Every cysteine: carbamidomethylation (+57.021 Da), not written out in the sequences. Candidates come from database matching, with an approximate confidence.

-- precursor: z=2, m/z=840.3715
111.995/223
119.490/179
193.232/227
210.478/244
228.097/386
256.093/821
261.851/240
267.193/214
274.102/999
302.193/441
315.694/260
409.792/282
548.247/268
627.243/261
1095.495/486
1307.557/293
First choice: DGTVPDPSSTDNAEFK
Estimated probability: 60%
Close rivals: another sequence or form (confidence 40%)
Peak labels: 1095.495 (y10); 548.247 (y10 2+); 1307.557 (y12 +PD); 274.102 (b3 +DGT); 256.093 (b3-H2O)

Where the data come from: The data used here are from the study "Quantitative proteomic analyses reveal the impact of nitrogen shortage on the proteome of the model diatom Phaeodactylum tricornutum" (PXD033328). The sample was prepared from Phaeodactylum tricornutum. Experimental condition: strain: Pt1 CCMP2561; material: cells; time: 7 days. The sample was digested using trypsin. Spectra from Q Exactive HF, fragmentation method HCD.